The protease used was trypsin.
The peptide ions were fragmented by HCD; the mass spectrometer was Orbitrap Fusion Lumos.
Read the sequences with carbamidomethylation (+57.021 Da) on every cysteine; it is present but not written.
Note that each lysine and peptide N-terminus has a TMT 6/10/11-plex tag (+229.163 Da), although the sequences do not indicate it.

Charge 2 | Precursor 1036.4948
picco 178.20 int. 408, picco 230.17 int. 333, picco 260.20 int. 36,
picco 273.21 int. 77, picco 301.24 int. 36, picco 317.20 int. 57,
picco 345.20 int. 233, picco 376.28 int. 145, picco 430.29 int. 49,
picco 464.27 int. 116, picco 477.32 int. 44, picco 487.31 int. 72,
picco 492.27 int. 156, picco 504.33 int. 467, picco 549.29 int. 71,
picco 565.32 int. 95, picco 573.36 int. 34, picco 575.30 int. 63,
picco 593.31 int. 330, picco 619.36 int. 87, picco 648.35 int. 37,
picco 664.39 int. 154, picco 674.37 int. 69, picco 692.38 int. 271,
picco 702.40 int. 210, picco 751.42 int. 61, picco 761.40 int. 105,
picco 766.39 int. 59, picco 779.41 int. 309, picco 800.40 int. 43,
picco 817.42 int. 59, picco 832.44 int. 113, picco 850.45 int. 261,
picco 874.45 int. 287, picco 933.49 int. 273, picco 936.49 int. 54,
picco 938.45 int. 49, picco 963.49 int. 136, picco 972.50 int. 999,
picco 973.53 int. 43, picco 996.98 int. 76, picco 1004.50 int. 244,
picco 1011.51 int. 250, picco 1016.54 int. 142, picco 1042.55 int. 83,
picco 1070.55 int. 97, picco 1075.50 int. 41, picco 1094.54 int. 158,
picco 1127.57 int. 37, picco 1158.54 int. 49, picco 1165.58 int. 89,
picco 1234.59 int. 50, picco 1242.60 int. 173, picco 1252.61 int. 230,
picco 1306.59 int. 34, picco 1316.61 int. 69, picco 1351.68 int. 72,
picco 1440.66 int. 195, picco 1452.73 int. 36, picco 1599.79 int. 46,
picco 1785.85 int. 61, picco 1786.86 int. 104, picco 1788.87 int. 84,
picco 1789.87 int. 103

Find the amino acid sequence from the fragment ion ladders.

Since the precursor at m/z 1036.4948 has charge 2+, its neutral mass is 2070.975 Da.

We read the y series from the C-terminus, starting from water plus a proton (19.018):
y1 376.28: +357.26 = K(+229.16)
y2 504.33: +128.05 = Q
y3 619.36: +115.03 = D
y4 766.39: +147.03 = M(+15.99)
y6 938.45: +172.06 = tentatively D + G, order unknown
y7 1075.50: +137.05 = H
Subtracting the last y ion from MH+: 996.48 = a gap (residues unknown)

b-ion ladder, read starting at the N-terminus, from a single proton (1.007):
b1 345.20: +344.19 = D with the terminal +229.16
b2 492.27: +147.07 = F
b3 593.31: +101.04 = T
b4 692.38: +99.07 = V
b5 779.41: +87.03 = S
b6 850.45: +71.04 = A
b 1306.59: +456.14 = a gap (residues unknown)

Joining the ladders at b 850.45 and y 1075.50: 147.04 = M(+15.99)

The steps fix DFTVSAM[Oxidation]H(172.06 Da)M[Oxidation]DQK, where a mass stands for residues that they leave open.

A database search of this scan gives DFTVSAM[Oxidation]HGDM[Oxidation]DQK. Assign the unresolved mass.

172.06 Da is GD, whose residues add up to 172.048.
Total: 2070.976 Da calculated, 2070.975 Da from the precursor.

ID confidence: confident, 99%
What each peak is:
504.33  y2
230.17  cleaved tag
593.31  b3
779.41  b5
874.45  y6-CH4SO
933.49  b7-CH4SO
692.38  b4
850.45  b6
1011.51  y7-CH4SO
1004.50  p-CH4SO^2+
345.20  b1
702.40  y4-CH4SO
1242.60  b10-CH4SO
492.27  b2
664.39  a4
376.28  y1
464.27  a2
832.44  b6-H2O
761.40  b5-H2O
1070.55  b8-CH4SO
565.32  a3
619.36  y3
487.31  y2-NH3
674.37  b4-H2O
1316.61  y10-CH4SO
575.30  b3-H2O
751.42  a5
766.39  y4
817.42  y5-CH4SO
317.20  a1
1158.54  y8-CH4SO
938.45  y6
1075.50  y7
1127.57  b9-CH4SO
1306.59  b10